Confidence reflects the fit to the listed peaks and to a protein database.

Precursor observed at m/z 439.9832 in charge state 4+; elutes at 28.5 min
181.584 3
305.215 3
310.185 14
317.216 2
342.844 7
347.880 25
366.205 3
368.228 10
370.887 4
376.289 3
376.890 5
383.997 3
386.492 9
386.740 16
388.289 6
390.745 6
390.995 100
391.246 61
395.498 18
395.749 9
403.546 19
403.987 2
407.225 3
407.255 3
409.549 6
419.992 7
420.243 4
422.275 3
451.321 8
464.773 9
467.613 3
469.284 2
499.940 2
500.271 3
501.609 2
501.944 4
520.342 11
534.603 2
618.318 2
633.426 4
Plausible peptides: {"[+304.2071]-RNNRT[+79.9663]IS[+79.9663]K[+304.2071]": "90%"}
PTMs: a TMTpro tag on the N-terminus, phosphorylation on T5, phosphorylation on S7 and a TMTpro tag on K8
Error: -0.4 ppm
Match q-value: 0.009
Source protein: Serine/arginine-rich splicing factor 1 (PF3D7_0517300, Q8I3T5)
Position in protein: 271-278
Assignments:
181.584 3 ?
305.215 3 cleaved tag
310.185 14 ?
317.216 2 y3-98^2
342.844 7 b5^3
347.880 25 ?
366.205 3 y3^2
368.228 10 ?
370.887 4 ?
376.289 3 ?
376.890 5 ?
383.997 3 ?
386.492 9 ?
386.740 16 ?
388.289 6 ?
390.745 6 ?
390.995 100 ?
391.246 61 ?
395.498 18 ?
395.749 9 ?
403.546 19 ?
403.987 2 ?
407.225 3 ?
407.255 3 ?
409.549 6 ?
419.992 7 ?
420.243 4 ?
422.275 3 ?
451.321 8 y1
464.773 9 b5-98^2
467.613 3 ?
469.284 2 ?
499.940 2 ?
500.271 3 ?
501.609 2 ?
501.944 4 ?
520.342 11 y2-98
534.603 2 ?
618.318 2 y2
633.426 4 y3-98

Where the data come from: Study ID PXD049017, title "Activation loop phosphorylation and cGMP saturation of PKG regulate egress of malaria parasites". organism=Plasmodium falciparum 3D7. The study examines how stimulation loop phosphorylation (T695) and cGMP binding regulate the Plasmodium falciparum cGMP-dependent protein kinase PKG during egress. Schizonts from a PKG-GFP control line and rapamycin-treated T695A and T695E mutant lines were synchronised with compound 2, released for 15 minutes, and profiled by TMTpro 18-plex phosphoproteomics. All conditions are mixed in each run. Recorded for this sample: strain: 3D7; material: schizonts; treatment: compound 2 for 2 h then washout for 15 min; extract: phosphopeptides (SMOAC TiO2 and Fe-NTA), high pH reversed-phase fraction; tmt mix: PKG-GFP control, pkg T695A and pkg T695E lines (rapamycin treated), 3 biological x 2 technical replicates; fraction: 4. The proteins underwent trypsin digestion. Instrument and fragmentation method: Orbitrap Eclipse, CID.